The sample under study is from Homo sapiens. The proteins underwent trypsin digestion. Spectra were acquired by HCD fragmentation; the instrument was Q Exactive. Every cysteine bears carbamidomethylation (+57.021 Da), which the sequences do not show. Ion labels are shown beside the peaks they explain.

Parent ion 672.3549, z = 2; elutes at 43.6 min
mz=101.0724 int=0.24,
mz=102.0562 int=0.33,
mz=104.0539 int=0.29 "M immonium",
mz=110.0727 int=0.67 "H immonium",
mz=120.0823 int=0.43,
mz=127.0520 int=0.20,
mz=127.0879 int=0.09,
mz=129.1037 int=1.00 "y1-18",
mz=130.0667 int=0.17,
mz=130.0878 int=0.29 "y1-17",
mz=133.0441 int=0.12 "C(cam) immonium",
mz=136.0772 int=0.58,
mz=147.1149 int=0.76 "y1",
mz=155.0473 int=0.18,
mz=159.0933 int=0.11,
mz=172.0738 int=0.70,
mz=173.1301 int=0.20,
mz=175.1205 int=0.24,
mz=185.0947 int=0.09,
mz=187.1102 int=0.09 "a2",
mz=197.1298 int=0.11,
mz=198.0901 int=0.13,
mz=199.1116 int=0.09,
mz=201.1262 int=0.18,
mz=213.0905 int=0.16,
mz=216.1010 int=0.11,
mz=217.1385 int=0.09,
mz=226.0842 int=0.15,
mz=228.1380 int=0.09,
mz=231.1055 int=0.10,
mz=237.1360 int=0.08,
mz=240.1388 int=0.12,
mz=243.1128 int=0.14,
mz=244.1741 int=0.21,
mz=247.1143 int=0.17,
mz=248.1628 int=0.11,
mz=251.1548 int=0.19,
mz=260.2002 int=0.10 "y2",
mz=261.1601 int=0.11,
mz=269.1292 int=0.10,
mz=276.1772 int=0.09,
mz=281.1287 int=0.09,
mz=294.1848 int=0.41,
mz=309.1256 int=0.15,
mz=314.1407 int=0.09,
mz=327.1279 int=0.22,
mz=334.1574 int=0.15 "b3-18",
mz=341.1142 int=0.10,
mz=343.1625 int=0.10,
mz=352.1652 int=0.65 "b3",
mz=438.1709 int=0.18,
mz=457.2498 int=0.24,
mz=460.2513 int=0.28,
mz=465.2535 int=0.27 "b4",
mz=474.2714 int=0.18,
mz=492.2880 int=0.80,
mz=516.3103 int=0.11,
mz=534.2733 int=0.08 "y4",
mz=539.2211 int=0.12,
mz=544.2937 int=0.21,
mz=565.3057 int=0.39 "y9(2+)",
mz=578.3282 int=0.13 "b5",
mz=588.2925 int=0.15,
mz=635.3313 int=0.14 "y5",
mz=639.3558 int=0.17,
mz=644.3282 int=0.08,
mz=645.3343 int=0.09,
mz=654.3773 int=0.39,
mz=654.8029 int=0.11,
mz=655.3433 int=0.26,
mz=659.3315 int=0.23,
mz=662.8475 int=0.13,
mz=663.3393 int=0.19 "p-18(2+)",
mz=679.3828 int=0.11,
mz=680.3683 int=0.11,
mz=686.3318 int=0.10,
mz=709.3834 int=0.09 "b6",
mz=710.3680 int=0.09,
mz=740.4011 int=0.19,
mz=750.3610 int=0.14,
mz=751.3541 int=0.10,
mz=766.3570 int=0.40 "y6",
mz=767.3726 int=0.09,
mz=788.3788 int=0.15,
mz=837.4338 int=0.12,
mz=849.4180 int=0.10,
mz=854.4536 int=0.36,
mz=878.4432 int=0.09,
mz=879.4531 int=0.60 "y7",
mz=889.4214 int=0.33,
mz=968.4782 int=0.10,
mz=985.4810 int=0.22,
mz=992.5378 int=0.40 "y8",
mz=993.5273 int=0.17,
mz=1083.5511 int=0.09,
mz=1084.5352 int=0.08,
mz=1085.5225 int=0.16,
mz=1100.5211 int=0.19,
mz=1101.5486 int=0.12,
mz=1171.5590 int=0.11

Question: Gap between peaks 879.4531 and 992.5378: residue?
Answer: The two peaks differ by 113.0847; this matches leucine or isoleucine (L/I), residue mass 113.0841.

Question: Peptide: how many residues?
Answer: Residues: 11.

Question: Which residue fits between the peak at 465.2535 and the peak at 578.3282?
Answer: Gap 113.0747: leucine or isoleucine (L/I), residue mass 113.0841.

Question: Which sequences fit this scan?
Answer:
1. DVHLLMTNCIK (0.99)

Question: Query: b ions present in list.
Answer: b3, b4, b5 and b6.

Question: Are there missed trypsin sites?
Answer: No site was missed.